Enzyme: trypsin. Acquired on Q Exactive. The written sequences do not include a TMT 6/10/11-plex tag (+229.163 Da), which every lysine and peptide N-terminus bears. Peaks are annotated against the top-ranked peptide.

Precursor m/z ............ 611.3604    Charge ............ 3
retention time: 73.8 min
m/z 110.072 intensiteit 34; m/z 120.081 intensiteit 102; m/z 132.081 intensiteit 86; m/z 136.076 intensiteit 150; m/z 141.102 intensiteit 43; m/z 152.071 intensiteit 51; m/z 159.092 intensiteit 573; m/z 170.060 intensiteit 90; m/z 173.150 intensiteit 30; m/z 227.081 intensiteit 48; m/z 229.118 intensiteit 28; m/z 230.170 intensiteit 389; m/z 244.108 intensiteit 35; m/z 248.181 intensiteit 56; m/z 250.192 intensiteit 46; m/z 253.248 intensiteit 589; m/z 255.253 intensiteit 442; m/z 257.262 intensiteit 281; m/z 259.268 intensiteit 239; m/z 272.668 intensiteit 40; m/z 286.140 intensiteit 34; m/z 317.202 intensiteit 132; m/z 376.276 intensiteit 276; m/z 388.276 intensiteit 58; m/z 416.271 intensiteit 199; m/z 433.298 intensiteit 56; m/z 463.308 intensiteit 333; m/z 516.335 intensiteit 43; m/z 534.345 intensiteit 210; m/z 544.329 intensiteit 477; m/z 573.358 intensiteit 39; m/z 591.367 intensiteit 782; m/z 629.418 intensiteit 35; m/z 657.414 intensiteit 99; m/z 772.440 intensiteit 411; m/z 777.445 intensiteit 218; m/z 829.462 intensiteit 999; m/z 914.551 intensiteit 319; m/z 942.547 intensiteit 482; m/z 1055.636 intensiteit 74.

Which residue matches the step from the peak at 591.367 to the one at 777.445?
The step is 186.078; tryptophan (W) has residue mass 186.079 and matches it.

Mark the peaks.
376.276,y1 +K
463.308,y2 +S
534.345,y3 +A
591.367,y4 +G
777.445,y5 +W
317.202,b1 +S
416.271,b2 +V
544.329,b3 +Q
657.414,b4 +L
772.440,b5 +D
829.462,b6 +G
942.547,b7 +L
1055.636,b8 +L
573.358,y4-H2O
388.276,a2
516.335,a3
629.418,a4
914.551,a7
229.118,internal-LD
244.108,internal-WG
286.140,internal-LDG
159.092,imm. W
230.170,cleaved tag

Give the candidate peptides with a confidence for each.
1. SVQLDGLLWGASK - confident, 99%